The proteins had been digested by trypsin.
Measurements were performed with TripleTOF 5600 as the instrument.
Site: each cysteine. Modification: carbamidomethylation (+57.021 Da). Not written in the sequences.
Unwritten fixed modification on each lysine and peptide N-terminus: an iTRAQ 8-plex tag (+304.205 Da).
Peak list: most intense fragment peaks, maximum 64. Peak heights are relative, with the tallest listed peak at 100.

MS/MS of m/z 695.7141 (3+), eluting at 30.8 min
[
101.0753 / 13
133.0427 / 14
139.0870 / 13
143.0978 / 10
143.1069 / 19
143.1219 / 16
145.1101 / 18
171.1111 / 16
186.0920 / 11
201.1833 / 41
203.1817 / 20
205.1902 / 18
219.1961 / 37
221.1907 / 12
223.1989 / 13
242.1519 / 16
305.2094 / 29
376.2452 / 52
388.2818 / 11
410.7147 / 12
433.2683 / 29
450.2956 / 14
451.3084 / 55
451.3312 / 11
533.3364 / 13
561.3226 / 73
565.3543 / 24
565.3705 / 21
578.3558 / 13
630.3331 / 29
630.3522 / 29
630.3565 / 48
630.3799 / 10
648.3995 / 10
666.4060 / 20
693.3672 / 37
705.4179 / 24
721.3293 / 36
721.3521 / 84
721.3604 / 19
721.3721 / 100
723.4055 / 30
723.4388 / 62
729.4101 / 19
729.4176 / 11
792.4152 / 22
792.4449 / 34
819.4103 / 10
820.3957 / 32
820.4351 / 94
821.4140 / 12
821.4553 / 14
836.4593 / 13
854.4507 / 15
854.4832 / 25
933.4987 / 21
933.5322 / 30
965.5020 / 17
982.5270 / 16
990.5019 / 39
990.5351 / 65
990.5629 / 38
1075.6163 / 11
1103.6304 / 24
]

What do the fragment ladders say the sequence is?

Precursor m/z 695.7141 at 3+ works out to 2084.120 Da neutral mass.

y series (read from the C-terminus; start 19.018, water plus a proton):
y2 565.3543: +546.3365 = a mass that would fit K(+304.21) + N
y3 666.4060: +101.0517 = T
y4 723.4388: +57.0328 = G
y5 854.4832: +131.0444 = M
y6 982.5270: +128.0438 = Q
Gap between the last y ion and the whole peptide (MH+): 1102.60 = a gap (residues unknown)

The b series is read from the N-terminus and starts from a proton (1.007):
b1 376.2452: +375.2379 = A with the terminal +304.21
b2 433.2683: +57.0231 = G
b3 561.3226: +128.0543 = Q
b4 721.3604: +160.0378 = C(+57.02)
b5 820.4351: +99.0747 = V
b7 990.5351: +170.1000 = a mass that would fit A + V, or G + L/I
b8 1103.6304: +113.0953 = L/I

Result: AGQCV<gap 170.1000>LQMGT<gap 546.3365>, incomplete where a mass is shown. L = Leu or Ile.

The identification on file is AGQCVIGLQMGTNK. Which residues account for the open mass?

- IG: calculated 170.106, observed 170.1000
- NK[iTRAQ8plex]: calculated 546.343, observed 546.3365
Whole peptide: calculated 2084.133 Da, measured 2084.120.

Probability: 99%
Annotated peaks: b5 = 820.4351; b3 = 561.3226; b7 = 990.5351; y4 = 723.4388; b1 = 376.2452; a4 = 693.3672; b2 = 433.2683; whole tag = 305.2094; y5 = 854.4832; y2 = 565.3543; b8 = 1103.6304; y4-H2O = 705.4179; b6 = 933.4987; y3 = 666.4060; b4 = 721.3604; y6-NH3 = 965.5020; y6 = 982.5270; imm C(cam) = 133.0427; y5-H2O = 836.4593; a3 = 533.3364; a8 = 1075.6163; y3-H2O = 648.3995